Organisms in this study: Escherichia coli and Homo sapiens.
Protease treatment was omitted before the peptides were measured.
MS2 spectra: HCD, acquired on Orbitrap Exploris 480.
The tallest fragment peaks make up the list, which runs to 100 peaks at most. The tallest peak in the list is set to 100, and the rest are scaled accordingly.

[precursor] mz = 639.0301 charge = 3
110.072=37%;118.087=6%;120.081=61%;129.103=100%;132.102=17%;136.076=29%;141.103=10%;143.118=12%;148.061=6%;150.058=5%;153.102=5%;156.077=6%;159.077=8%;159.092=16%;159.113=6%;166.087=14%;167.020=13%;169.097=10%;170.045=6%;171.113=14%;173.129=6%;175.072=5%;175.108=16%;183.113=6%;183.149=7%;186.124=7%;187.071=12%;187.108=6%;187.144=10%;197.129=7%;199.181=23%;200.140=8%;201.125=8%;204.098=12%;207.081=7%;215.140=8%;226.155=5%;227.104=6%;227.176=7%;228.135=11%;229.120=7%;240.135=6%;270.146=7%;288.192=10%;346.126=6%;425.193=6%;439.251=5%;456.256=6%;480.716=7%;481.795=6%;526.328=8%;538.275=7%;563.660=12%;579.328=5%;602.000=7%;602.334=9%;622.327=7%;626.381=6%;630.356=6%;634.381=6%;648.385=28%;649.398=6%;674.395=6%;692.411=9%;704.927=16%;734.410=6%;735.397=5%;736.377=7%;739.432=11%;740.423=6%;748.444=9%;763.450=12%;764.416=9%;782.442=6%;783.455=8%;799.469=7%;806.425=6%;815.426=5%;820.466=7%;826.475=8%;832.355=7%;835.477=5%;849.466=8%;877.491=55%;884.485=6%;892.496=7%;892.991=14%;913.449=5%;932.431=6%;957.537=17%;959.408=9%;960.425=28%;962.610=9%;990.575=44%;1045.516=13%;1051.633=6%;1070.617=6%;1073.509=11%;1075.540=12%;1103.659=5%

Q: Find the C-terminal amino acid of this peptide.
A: Leucine or isoleucine (L/I).

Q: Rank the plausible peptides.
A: KAVQQVQRLPFLSSSNL
Probability correct: 99%

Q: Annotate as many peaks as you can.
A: 132.102: y(1)+ | 200.140: b(2)+ | 1051.633: b(9)+ | 526.328: b(9)++ | 648.385: b(11)++ | 704.927: b(12)++ | 748.444: b(13)++ | 835.477: b(15)++ | 892.496: b(16)++ | 228.135: y(2)-H2O+ | 229.120: y(2)-NH3+ | 849.466: y(15)-H2O++ | 183.113: b(2)-NH3+ | 141.103: b(3)-H2O++ | 739.432: b(13)-H2O++ | 826.475: b(15)-H2O++ | 120.081: imm F | 892.991: b(16)++ isotope